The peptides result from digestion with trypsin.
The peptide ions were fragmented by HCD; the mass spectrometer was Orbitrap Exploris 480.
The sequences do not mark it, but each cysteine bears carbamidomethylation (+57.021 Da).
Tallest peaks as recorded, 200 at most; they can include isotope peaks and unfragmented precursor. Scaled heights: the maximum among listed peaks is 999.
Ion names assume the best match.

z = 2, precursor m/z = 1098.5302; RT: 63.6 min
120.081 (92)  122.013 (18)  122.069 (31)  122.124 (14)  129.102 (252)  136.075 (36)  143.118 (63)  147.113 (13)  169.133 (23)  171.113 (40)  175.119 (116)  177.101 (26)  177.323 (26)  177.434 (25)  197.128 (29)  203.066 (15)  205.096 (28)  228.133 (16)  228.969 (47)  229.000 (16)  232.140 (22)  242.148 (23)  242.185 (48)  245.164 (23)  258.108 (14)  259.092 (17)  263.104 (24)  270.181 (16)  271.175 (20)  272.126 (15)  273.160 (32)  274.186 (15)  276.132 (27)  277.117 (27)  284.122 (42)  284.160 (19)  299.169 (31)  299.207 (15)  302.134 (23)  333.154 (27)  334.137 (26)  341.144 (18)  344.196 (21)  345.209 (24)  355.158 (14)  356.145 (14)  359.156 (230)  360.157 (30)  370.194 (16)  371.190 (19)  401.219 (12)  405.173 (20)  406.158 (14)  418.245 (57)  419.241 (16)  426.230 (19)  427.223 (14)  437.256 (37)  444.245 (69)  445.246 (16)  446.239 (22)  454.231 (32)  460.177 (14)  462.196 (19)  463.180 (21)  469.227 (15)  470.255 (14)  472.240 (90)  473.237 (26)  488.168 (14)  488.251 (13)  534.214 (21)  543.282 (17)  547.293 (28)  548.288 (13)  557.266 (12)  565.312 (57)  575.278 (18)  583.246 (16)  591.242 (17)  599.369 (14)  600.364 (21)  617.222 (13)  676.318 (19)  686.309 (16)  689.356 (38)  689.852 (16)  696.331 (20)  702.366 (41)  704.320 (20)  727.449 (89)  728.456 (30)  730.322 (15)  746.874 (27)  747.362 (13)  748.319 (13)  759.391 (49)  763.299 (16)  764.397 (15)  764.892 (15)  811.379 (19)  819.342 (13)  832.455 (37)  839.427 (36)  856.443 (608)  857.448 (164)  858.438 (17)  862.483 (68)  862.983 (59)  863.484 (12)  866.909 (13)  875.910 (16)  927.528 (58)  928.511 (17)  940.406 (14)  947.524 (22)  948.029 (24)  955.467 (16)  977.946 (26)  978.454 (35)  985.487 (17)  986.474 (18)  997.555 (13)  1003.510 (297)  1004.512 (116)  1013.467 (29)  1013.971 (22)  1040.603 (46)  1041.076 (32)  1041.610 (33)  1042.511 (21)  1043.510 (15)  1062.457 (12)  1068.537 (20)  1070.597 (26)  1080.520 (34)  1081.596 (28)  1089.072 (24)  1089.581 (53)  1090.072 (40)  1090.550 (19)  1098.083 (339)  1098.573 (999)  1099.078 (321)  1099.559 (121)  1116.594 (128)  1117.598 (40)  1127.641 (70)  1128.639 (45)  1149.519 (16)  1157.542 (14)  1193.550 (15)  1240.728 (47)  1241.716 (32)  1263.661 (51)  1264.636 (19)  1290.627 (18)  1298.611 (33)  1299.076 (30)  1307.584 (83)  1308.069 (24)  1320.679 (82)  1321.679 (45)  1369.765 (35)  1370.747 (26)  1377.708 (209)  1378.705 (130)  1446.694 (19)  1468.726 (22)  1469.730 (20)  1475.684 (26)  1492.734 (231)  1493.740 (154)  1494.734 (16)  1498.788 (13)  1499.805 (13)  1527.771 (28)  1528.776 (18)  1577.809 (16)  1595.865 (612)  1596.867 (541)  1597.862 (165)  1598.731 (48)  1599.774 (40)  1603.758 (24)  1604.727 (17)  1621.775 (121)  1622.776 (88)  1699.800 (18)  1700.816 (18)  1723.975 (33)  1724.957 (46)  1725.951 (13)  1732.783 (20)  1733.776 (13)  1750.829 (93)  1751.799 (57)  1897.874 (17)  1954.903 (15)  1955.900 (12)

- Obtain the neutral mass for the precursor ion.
  2195.046 Da, obtained as 2 × (m/z − 1.00728).

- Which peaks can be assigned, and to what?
  175.119 = y1 +R, 274.186 = y2 +V, 437.256 = y3 +Y, 565.312 = y4 +Q, 702.366 = y5 +H, 759.391 = y6 +G, 856.443 = y7 +P, 1003.510 = y8 +F, 1116.594 = y9 +I, 1263.661 = y10 +F, 1320.679 = y11 +G, 1377.708 = y12 +G, 689.356 = y12++, 1492.734 = y13 +N[Deamidated], 746.874 = y13++, 1621.775 = y14 +E, 811.379 = y14++, 1750.829 = y15 +E, 875.910 = y15++, 1897.874 = y16 +F, 1954.903 = y17 +G, 977.946 = y17++, 1013.467 = y18++ +A, 171.113 = b2 +GI, 242.148 = b3 +A, 299.169 = b4 +G, 446.239 = b5 +F, 575.278 = b6 +E, 704.320 = b7 +E, 819.342 = b8 +N[Deamidated], 1193.550 = b12, 419.241 = y3-H2O, 548.288 = y4-NH3, 839.427 = y7-NH3, 986.474 = y8-NH3, 1475.684 = y13-NH3, 1603.758 = y14-H2O, 1604.727 = y14-NH3, 1732.783 = y15-H2O, 866.909 = y15-H2O++, 557.266 = b6-H2O, 686.309 = b7-H2O, 1062.457 = b11-H2O, 143.118 = a2, 271.175 = a4, 418.245 = a5, 177.101 = int GF-CO, 205.096 = int GF, 259.092 = int EE, 276.132 = int AGF, 277.117 = int FE, 334.137 = int GFE, 406.158 = int FEE, 463.180 = int GFEE, 120.081 = imm(F), 136.075 = imm(Y), 689.852 = y12++ M+1, 857.448 = y7 M+1, 978.454 = y17++ M+1, 1004.512 = y8 M+1, 1013.971 = y18++ M+1, 1117.598 = y9 M+1, 1321.679 = y11 M+1, 1378.705 = y12 M+1, 1493.740 = y13 M+1, 1494.734 = y13 M+2, 1622.776 = y14 M+1, 1733.776 = y15-H2O M+1, 1955.900 = y17 M+1

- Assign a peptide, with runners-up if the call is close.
  GIAGFEEN[Deamidated]GGFIFPGHQYVR
Assignment confidence: confident, 99%

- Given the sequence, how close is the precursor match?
  With a calculated m/z of 1098.5291, the error comes to +1.0 ppm.